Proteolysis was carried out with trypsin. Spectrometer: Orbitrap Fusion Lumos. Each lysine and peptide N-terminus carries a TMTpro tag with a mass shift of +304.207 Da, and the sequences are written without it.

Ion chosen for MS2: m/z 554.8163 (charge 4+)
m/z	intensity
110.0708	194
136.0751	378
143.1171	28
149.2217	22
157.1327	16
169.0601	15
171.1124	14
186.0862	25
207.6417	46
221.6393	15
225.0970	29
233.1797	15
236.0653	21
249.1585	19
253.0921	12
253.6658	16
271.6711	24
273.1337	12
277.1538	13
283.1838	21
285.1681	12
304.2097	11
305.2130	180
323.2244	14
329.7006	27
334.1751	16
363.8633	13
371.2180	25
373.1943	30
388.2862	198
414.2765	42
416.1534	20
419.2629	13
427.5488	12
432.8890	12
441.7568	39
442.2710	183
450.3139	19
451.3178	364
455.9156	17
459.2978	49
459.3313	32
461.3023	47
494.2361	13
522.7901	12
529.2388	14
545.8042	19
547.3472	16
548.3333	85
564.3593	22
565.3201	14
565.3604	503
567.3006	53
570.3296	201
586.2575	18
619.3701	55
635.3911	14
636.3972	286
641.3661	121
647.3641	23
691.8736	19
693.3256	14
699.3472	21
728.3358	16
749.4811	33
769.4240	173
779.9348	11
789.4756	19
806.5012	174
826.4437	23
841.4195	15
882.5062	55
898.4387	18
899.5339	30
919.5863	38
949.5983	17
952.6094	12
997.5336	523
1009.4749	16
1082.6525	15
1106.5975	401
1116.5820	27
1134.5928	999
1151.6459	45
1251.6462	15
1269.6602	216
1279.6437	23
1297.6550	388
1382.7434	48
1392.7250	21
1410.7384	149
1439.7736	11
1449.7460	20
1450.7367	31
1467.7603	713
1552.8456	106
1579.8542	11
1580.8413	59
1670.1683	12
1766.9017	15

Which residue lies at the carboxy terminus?
K = lysine.

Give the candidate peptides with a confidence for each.
HQAQIDHYLGLANK [99%]

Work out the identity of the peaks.
110.07 H immonium, 136.08 Y immonium, 143.12 internal LG-CO, 171.11 internal LG, 186.09 internal AN, 221.64 b1²⁺, 225.10 internal DH-CO, 253.09 internal DH, 277.15 b2-NH3²⁺, 283.18 y2²⁺, 305.21 cleaved tag, 334.18 internal YLG, 414.28 a1, 416.15 internal DHY, 441.76 b5²⁺, 442.27 b1, 451.32 y1, 494.24 internal QIDH, 529.24 internal IDHY, 547.35 y2-H2O, 548.33 y2-NH3, 565.36 y2, 570.33 b2, 619.37 y3-NH3, 636.40 y3, 641.37 b3, 749.48 y4, 769.42 b4, 779.93 y11-NH3²⁺, 789.48 y5-NH3, 806.50 y5, 826.44 b12²⁺, 882.51 b5, 919.59 y6, 997.53 b6, 1082.65 y7, 1106.60 a7, 1116.58 b7-H2O, 1134.59 b7, 1269.66 a8, 1279.64 b8-H2O, 1297.66 b8, 1382.74 a9, 1392.73 b9-H2O, 1410.74 b9, 1439.77 a10, 1449.75 b10-H2O, 1450.74 b10-NH3, 1467.76 b10, 1552.85 a11, 1580.84 b11

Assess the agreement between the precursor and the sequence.
m/z calculated: 554.8162. Resulting error: +0.1 ppm.

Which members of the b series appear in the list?
b1, b2, b3, b4, b5, b6, b7, b8, b9, b10, b11 and b12.